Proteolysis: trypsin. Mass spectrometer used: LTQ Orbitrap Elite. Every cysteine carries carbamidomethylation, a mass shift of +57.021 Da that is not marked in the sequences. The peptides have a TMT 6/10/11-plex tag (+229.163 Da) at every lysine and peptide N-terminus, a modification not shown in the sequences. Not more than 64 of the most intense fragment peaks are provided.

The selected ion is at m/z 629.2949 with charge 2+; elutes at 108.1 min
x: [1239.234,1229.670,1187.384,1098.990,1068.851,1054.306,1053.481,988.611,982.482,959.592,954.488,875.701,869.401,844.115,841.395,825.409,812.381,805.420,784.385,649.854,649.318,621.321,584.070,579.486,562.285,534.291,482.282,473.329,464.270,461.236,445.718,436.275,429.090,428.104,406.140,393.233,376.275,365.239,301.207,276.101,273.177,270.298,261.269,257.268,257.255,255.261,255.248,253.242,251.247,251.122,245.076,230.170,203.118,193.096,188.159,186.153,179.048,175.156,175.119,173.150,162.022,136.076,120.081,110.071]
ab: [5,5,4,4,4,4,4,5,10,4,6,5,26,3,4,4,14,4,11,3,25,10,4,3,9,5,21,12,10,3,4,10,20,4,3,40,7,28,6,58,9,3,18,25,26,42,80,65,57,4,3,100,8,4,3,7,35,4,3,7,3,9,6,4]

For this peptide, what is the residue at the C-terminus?
Cysteine [C].

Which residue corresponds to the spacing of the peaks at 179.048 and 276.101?
Peak-to-peak difference 97.053; matches proline (P), residue mass 97.053.

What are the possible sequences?
- ACTSYGLPC, 99%

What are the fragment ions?
136.076 immonium Y; 179.048 y1; 230.170 cleaved tag; 276.101 y2; 301.207 b1; 461.236 b2; 534.291 a3; 562.285 b3; 621.321 a4; 649.318 b4; 784.385 a5; 812.381 b5; 869.401 b6; 954.488 a7; 982.482 b7

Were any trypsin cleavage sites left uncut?
No missed cleavages.

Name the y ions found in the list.
y1 and y2.

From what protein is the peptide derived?
PurE domain-containing protein (A0A3Q2CUQ0), residues 889 to 897.

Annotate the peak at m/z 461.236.
The ion b2 gives the peak at m/z 461.236; it corresponds to the first 2 residues (AC), charge 1+.